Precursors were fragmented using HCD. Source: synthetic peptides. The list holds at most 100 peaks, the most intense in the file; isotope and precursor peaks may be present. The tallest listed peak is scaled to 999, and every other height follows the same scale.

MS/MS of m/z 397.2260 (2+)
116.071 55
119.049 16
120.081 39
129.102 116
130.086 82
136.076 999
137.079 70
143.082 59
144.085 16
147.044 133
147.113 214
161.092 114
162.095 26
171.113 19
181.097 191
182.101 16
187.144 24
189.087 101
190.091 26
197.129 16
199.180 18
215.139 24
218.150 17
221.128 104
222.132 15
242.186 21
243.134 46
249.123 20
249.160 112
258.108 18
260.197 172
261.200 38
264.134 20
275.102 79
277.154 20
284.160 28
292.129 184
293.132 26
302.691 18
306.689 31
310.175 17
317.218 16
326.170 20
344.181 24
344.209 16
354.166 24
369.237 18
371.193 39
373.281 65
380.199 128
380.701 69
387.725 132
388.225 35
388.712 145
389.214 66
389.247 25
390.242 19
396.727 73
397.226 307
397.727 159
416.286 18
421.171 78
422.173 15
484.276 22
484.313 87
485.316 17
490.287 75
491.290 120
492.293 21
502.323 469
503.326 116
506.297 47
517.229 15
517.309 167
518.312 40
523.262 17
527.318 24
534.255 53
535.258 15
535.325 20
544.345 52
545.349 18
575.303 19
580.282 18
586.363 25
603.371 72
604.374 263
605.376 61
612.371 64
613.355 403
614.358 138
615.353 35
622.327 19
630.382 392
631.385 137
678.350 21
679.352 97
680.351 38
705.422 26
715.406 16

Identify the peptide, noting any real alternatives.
{"YQELLK": "98%"}

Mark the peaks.
imm. Y	136.08
y4	502.32
y5-NH3	613.36
y5	630.38
p++	397.23
y1	147.11
b2	292.13
y2	260.20
p++ 13C	397.73
p-NH3++	388.71
y5-NH3 13C	614.36
y5 13C	631.39
y4 13C	503.33
y1-H2O	129.10
y4-H2O	484.31
y1-NH3	130.09
b2-NH3	275.10
b3	421.17
imm. Y 13C	137.08
p-NH3++ 13C	389.21
y3	373.28
y5-H2O	612.37
b4	534.26
internal-EL	243.13
internal-QEL	371.19
y2 13C	261.20
y5-H2O++	306.69
b2 13C	293.13
internal-EL-CO	215.14
internal-QELL	484.28
y2-H2O	242.19
a2	264.13
internal-QE	258.11
y4-H2O 13C	485.32
b3 13C	422.17
b4 13C	535.26
b4-NH3	517.23

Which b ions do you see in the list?
b2, b3 and b4.

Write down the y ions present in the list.
y1, y2, y3, y4 and y5.

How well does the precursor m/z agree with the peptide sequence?
The m/z should be 397.2264 in theory, so the error is -0.9 ppm.

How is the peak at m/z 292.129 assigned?
Identity of m/z 292.129: b2 - the first 2 residues (YQ), charge 1+.